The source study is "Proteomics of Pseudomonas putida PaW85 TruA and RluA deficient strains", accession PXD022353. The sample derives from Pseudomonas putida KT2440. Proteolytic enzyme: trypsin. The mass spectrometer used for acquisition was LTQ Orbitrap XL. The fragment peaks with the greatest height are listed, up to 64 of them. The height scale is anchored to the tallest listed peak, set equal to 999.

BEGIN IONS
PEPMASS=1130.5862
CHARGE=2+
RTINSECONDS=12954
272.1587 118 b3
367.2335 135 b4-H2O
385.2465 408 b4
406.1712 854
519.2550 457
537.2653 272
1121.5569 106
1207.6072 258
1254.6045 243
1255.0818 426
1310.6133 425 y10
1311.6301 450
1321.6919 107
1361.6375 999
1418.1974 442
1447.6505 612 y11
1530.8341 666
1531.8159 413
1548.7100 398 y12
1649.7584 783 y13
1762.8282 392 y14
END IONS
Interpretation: GITIILTTHYLEEAEQLC(+57.02)R [0.90]
Modified residues: carbamidomethylation on C18; Theoretical neutral mass: 2259.1569 Da; Precursor mass error: +0.4 ppm; Matched intensity: 37%; Cleavages seen: 7 of 18; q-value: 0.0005; Species: Pseudomonas putida; Order taken from the database: G1-T3, Y10-R19